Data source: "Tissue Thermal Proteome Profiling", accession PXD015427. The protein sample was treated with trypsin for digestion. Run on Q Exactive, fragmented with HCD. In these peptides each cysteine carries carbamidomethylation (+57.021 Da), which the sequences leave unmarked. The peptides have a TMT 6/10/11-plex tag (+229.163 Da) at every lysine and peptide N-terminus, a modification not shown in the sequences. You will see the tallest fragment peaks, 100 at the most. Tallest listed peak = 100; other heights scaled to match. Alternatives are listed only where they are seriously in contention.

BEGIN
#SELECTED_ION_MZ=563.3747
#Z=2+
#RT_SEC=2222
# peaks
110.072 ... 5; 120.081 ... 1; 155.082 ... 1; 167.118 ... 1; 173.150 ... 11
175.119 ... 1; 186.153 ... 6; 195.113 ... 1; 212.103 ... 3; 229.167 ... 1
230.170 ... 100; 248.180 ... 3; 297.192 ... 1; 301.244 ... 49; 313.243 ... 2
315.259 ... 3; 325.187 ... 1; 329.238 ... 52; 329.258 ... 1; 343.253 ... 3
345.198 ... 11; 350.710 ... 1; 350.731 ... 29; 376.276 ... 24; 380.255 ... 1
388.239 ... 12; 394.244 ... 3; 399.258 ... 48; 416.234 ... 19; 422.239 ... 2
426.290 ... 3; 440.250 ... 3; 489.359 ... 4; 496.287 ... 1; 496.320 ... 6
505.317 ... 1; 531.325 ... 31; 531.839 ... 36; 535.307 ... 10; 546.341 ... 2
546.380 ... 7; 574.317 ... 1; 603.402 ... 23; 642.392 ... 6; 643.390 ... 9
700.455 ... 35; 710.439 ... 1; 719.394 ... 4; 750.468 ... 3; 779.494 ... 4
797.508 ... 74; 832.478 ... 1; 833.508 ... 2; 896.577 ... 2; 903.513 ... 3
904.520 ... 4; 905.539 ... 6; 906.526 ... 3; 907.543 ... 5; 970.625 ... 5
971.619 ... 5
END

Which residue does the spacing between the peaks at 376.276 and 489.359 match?
The step is 113.083; leucine or isoleucine (L/I) has residue mass 113.084 and matches it.

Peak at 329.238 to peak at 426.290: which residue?
With a residue mass of 97.053, proline (P) matches the gap of 97.052.

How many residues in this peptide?
It has 7 residues.

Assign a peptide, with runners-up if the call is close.
VPPGGLK [very high]

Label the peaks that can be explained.
230.170	whole tag
797.508	y6
329.238	b1
301.244	a1
399.258	y6^2
700.455	y5
350.731	y5^2
376.276	y1
603.402	y4
546.380	y3
489.359	y2
750.468	b6
212.103	int PGG
426.290	b2
422.239	int PPGGL
155.082	int PG
167.118	int PP-28
325.187	int PGGL
195.113	int PP

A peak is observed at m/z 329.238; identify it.
The signal at m/z 329.238 is annotated b1: the first residue (V), charge 1+.

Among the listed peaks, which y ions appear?
y1, y2, y3, y4, y5 and y6.

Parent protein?
Coronin-7 (Coro7, O35828), residues 571 to 577; it is shared, with other genes numbering 1.